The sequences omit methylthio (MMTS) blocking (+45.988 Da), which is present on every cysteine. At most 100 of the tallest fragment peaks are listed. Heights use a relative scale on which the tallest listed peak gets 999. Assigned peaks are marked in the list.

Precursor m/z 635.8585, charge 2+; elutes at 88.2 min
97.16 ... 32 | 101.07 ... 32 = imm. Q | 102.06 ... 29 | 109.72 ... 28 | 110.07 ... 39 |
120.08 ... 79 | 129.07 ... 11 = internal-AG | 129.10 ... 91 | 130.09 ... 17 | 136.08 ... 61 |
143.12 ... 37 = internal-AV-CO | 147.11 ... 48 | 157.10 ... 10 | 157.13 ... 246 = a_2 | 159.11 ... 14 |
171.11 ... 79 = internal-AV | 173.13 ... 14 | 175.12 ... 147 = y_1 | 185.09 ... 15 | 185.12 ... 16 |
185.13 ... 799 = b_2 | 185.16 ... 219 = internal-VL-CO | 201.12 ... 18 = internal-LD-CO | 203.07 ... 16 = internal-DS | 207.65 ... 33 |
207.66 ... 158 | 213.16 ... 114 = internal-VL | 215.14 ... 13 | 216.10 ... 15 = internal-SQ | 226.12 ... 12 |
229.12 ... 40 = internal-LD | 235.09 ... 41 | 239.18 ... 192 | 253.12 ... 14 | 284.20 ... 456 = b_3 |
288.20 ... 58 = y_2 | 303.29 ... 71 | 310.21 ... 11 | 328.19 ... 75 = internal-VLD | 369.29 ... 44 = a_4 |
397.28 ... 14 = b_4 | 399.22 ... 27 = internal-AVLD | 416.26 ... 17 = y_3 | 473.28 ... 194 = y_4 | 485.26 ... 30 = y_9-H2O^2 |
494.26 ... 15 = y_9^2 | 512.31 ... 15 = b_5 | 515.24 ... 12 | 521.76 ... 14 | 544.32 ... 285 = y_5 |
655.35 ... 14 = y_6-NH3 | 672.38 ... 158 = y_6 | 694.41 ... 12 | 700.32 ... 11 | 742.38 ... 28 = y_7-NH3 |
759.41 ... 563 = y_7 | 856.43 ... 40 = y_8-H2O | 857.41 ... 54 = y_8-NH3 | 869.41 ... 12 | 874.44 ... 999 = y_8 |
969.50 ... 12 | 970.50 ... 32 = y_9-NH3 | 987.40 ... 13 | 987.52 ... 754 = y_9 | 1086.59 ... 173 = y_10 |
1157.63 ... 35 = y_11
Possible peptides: {"LAVLDSQAGQIR": "99%"}
Mods: none
Chemical formula: C54H95N17O18
Theoretical neutral mass: 1269.7041 Da
Share of listed intensity explained: 84%
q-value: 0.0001
Source protein: Pleckstrin homology-like domain family B member 1 (Phldb1, Q6PDH0)
Residues: 853-864
Organism: Mus musculus
Observed mass: 1269.702 Da

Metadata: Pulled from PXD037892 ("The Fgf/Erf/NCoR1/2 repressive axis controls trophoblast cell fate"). The sample is from Mus musculus. The proteins were cleaved with trypsin. Fragmentation type: HCD.